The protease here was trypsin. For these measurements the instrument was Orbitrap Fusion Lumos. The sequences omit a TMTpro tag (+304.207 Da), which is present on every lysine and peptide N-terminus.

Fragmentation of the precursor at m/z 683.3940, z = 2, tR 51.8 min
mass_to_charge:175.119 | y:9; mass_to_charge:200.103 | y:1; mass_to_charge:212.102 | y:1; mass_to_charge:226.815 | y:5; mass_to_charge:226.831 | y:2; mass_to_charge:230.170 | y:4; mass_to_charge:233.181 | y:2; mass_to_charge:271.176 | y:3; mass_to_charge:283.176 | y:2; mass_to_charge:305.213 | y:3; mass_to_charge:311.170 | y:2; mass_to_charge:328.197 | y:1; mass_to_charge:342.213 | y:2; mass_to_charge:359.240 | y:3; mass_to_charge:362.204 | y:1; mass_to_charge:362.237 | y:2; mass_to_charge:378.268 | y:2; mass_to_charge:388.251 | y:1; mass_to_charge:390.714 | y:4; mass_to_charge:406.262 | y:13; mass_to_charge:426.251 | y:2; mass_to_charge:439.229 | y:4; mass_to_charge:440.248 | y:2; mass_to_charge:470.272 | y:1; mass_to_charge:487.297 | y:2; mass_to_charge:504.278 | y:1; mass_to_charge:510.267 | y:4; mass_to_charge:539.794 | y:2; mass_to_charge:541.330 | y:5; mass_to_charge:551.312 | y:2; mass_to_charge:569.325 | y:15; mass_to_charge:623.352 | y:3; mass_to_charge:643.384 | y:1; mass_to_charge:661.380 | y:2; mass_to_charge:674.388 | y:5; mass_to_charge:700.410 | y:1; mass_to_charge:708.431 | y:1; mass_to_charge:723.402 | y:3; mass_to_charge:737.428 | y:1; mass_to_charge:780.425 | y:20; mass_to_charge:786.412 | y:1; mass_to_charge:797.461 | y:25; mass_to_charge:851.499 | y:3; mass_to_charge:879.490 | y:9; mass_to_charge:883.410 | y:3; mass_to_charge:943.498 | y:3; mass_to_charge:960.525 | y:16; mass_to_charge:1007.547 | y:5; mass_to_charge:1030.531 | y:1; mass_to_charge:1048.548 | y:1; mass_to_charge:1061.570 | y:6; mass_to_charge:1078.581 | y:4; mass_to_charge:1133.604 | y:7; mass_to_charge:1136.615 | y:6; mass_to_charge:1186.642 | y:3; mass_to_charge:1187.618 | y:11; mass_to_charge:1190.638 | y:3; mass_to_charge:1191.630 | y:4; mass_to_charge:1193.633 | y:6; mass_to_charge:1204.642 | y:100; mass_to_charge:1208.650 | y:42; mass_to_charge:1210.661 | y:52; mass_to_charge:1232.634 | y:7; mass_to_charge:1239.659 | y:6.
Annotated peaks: 175.119 y1 +R, 359.240 y3 +AL, 487.297 y4 +Q, 643.384 y6 +GV, 700.410 y7 +G, 797.461 y8 +P, 960.525 y9 +Y, 406.262 b1 +T, 569.325 b2 +Y, 723.402 b4 +PG, 780.425 b5 +G, 879.490 b6 +V, 1007.547 b7 +Q, 1078.581 b8 +A, 271.176 y2-NH3, 342.213 y3-NH3, 470.272 y4-NH3, 943.498 y9-NH3, 551.312 b2-H2O, 378.268 a1, 541.330 a2, 851.499 a6, 674.388 precursor-H2O++, 212.102 int. PGG, 311.170 int. PGGV, 439.229 int. PGGVQ, 510.267 int. PGGVQA, 305.213 tag ion
Rank 1: TYPGGVQALR
Match probability: 0.99
Alternative assignments: none found
Elemental formula: C55[13C]7H101N15[15N]2O17
Mass error: -0.2 ppm
Bonds covered: 9 of 9
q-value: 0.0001